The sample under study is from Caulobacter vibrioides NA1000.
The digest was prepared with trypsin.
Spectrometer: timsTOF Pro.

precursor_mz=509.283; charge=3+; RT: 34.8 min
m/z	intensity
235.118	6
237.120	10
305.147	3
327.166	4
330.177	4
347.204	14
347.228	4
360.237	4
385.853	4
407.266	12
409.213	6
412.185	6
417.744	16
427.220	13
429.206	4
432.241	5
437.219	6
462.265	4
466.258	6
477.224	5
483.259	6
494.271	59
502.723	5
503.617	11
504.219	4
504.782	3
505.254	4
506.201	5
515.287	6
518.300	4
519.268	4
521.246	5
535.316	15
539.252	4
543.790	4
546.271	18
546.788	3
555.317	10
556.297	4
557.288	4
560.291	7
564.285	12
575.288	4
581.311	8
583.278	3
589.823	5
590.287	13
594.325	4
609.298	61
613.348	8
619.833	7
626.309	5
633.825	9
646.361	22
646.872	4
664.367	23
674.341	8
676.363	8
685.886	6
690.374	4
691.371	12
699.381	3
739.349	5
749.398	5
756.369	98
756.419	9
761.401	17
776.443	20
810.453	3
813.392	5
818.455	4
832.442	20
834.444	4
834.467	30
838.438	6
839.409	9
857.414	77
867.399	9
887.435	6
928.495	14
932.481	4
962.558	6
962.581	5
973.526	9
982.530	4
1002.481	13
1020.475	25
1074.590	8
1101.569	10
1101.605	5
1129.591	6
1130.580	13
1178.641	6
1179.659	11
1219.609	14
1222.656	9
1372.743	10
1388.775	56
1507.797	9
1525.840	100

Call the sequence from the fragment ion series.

The precursor has m/z 509.283 and charge 3+, which gives a neutral mass of 1524.827 Da.

Reading from the C-terminal end, the y series starts at water plus a proton (19.018):
y(n) 407.266: +388.248 = residues left unassigned
y(n) 535.316: +128.050 = Q
y(n) 664.367: +129.051 = E
y(n) 834.467: +170.100 = a mass that would fit A + V, or G + L/I
y(n) 962.558: +128.091 = K
y(n) 1178.641: +216.083 = a mass that would fit D + T, or E + S
y(n) 1388.775: +210.134 = a mass that would fit L/I + P
Remaining mass between the last y ion and MH+: 137.06 = H

b ions read from the N-terminal end; the starting point is a proton (1.007):
b2 235.118: +234.111 = a mass that would fit A + Y, or F + S, or H + P
b(n) 564.285: +329.167 = residues left unassigned
b(n) 749.398: +185.113 = a mass that would fit G + K

Given the precursor mass, the b ion at 235.118 and the y ion at 1388.775 break bonds that are 97.05 apart: P
Given the precursor mass, the b ion at 235.118 and the y ion at 1178.641 break bonds that are 113.08 apart: L/I
Given the precursor mass, the b ion at 749.398 and the y ion at 834.467 break bonds that are 57.02 apart: G
Given the precursor mass, the b ion at 749.398 and the y ion at 664.367 break bonds that are 113.08 apart: L/I

So far the sequence reads HPL<216.083>KGLEQ<388.248>, with masses in place of the unread parts. L = Leu or Ile.

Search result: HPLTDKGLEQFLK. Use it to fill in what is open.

TD weighs 216.075, for the gap of 216.083.
FLK weighs 388.247, for the gap of 388.248.
Whole peptide: calculated 1524.830 Da, measured 1524.827.

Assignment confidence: very high
Peak assignments: 235.12 b2, 407.27 y3, 417.74 y7^2+, 427.22 int PLTD, 503.62 precursor-NH3^3+, 518.30 y4-NH3, 535.32 y4, 546.27 b5-H2O, 560.29 b10^2+, 564.29 b5, 581.31 y10-NH3^2+, 589.82 y10^2+, 633.83 b11^2+, 646.36 y11^2+, 664.37 y5, 685.89 y12-H2O^2+, 690.37 b12^2+, 749.40 b7, 834.47 y7, 962.56 y8, 973.53 b9-H2O, 1101.57 b10-H2O, 1178.64 y10, 1388.78 y12, 1525.84 precursor